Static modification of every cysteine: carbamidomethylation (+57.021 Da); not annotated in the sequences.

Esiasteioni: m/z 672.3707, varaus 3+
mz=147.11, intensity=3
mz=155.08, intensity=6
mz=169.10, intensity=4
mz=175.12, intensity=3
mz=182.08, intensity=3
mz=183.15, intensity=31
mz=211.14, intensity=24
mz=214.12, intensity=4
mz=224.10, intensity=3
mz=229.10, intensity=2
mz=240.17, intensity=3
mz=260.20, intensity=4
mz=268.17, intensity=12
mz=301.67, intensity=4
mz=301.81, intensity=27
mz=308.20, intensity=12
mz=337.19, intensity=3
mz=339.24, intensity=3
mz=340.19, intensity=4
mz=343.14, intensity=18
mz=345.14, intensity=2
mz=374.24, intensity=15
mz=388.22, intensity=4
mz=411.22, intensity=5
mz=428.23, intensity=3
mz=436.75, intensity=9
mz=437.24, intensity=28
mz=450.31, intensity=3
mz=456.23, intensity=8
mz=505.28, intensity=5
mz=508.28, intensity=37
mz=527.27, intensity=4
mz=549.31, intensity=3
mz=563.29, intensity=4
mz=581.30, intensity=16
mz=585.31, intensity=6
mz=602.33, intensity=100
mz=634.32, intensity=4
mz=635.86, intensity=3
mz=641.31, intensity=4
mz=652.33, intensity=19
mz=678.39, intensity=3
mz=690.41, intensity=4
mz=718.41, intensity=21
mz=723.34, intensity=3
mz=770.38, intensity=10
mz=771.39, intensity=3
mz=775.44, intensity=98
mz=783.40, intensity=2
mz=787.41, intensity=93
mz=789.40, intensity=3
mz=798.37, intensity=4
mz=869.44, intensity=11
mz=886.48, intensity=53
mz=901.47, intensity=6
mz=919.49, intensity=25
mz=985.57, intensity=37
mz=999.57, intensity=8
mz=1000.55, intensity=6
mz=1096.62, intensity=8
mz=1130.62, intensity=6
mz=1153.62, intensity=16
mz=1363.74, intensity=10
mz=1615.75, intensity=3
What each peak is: y5 at 602.33, y7 at 787.41, y8 at 886.48, internal PPLEA at 508.28, internal PL-CO at 183.15, internal PPLE at 437.24, b10 at 919.49, internal PL at 211.14, b7 at 652.33, internal PMN at 343.14, b6 at 581.30, y3 at 374.24, internal PLG at 268.17, internal PPL at 308.20, y8-NH3 at 869.44, y10 at 1096.62, y9 at 999.57, internal PMNL at 456.23, internal GP at 155.08, b10-H2O at 901.47, y5-NH3 at 585.31, y4 at 505.28, internal PLEA at 411.22, a3 at 214.12, b7-H2O at 634.32, b6-H2O at 563.29, internal PLE at 340.19, y2 at 260.20, internal AP at 169.10, y5^2 at 301.67, b3-H2O at 224.10, y1 at 147.11, y6^2 at 337.19, internal PM at 229.10
Call: GSPPLEAPLGPLVNAPMNLK 0.99
Mods: none; Error: -0.9 ppm; Matched intensity: 66%; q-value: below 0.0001; Source protein: Guanine nucleotide exchange factor synembryn (SMACR_04831, A0A8S8ZYK4); Protein's organism: Sordaria macrospora; Order not shown by the fragments: G1-E6, P8-G10

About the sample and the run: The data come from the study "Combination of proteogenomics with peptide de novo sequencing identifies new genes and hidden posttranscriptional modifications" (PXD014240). The origin of the sample is Sordaria macrospora. Experimental condition: strain: R19027 (wild type); genotype: wild type; genome: PRJNA391581; material: mycelium; time: 7 days; medium: BMM liquid medium; method: trypsin digestion, pH 8. Enzyme: trypsin.